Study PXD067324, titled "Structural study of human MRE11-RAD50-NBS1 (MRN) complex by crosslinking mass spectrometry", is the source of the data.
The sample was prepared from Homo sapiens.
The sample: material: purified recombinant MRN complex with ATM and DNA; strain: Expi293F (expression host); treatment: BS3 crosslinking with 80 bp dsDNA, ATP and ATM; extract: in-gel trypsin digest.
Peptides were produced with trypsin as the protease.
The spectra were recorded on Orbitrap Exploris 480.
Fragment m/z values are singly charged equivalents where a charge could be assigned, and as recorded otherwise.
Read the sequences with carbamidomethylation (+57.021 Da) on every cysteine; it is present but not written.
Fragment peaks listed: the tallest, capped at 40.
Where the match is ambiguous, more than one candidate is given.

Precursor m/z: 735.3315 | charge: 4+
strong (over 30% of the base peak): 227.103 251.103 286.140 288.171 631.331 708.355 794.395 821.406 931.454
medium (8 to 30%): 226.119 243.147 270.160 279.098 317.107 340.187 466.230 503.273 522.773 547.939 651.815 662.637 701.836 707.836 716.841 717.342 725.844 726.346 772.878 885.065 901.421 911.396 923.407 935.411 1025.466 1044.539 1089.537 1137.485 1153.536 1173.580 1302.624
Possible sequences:
1. GLDYENKDW(+15.99)CPELEELHYQAAWR (probable, 90%)
Monoisotopic mass: 2937.3028 Da
Mass error: -2.0 ppm
Bond coverage: 14 of 22
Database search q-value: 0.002
From protein: Serine-protein kinase ATM (ATM, Q13315)
Order not fixed by the main ion series: G1-L2, Y4-D8, A20-R23
Annotation: y4 at 503.273 | y5 at 631.331 | y6 at 794.395 | y7 at 931.454 | y7++ at 466.230 | y8 at 1044.539 | y8++ at 522.773 | y9 at 1173.580 | y10 at 1302.624 | y10++ at 651.815 | y11++ at 708.355 | y12++ at 772.878 | y13++ at 821.406 | y13+++ at 547.939 | y14++ at 901.421 | y20+++ at 885.065 | y21+++ at 923.407 | b3 at 286.140 | b8 at 935.411 | b9 at 1137.485 | int PE at 227.103 | int NK at 243.147 | int DY-CO at 251.103 | int DY at 279.098 | int PEL at 340.187